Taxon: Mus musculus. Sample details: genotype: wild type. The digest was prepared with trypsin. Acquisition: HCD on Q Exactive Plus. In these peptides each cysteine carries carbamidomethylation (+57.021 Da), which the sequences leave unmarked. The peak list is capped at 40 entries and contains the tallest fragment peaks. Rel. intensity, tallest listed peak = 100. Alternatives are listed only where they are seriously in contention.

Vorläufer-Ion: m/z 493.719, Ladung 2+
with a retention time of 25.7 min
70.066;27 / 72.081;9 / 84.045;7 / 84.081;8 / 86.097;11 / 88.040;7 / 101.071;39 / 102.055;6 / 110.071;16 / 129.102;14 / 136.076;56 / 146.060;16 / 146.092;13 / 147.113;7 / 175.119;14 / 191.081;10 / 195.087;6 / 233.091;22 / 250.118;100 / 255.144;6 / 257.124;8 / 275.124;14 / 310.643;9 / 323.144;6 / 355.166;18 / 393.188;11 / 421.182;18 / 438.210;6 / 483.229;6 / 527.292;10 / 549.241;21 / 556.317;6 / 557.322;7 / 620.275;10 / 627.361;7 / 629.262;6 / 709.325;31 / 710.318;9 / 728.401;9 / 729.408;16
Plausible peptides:
1. NYPEGHQAA 0.30
Precursor neutral mass: 985.423 Da
Fragment annotation: 483.229: y5+, 709.325: y7+, 355.166: y7++, 250.118: a2+, 195.087: internal GH, 323.144: internal GHQ, 421.182: internal PEGH, 549.241: internal PEGHQ, 620.275: internal PEGHQA, 70.066: Imm-P, 84.045: Imm-E-H2O, 101.071: Imm-Q, 102.055: Imm-E, 110.071: Imm-H, 136.076: Imm-Y